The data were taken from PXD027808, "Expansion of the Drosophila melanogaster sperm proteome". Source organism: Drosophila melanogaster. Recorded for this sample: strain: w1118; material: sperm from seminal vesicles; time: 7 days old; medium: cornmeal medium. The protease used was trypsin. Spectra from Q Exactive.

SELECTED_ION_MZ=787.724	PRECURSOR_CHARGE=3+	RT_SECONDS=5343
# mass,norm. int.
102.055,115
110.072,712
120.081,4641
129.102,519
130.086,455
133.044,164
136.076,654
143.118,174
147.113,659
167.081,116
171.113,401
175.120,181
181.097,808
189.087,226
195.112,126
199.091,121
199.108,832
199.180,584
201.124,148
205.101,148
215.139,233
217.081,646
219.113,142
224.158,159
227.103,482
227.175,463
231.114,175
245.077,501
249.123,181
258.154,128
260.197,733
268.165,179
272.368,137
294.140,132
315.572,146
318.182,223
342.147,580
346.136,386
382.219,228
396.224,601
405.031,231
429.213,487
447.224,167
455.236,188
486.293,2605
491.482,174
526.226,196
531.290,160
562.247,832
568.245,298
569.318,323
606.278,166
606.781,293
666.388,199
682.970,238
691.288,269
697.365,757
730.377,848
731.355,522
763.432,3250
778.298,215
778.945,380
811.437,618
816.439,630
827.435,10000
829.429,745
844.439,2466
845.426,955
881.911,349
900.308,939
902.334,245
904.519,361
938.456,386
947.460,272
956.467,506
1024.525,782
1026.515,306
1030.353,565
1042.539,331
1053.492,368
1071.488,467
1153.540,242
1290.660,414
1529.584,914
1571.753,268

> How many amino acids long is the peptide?
21 residues in total.

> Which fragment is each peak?
y1 = 147.113, y2 = 260.197, y4 = 486.293, y6 = 730.377, y7 = 827.435, y8 = 956.467, b7 = 731.355, b8 = 844.439, b10 = 1042.539, b12 = 1290.660, y1-H2O = 129.102, y1-NH3 = 130.086, y7-CH4SO = 763.432, y8-H2O = 938.456, y9-H2O = 1053.492, b10-H2O = 1024.525, a8 = 816.439, int. GL-CO = 143.118, int. GL = 171.113, int. PT-H2O = 181.097, int. TD-CO = 189.087, int. PP = 195.112, int. PT = 199.108, int. TD = 217.081, int. EP = 227.103, int. TF-H2O = 231.114, int. DE = 245.077, int. TF = 249.123, int. PGL = 268.165, int. PPM[Oxidation] = 342.147, int. PGLQ = 396.224, int. PTFT = 447.224, int. PTFTD = 562.247, int. PPM[Oxidation]PE = 568.245, imm(E) = 102.055, imm(F) = 120.081

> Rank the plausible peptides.
FPGLQMGLPTFTDEPPM[Oxidation]PELK
Match confidence: 0.99
Close rivals: none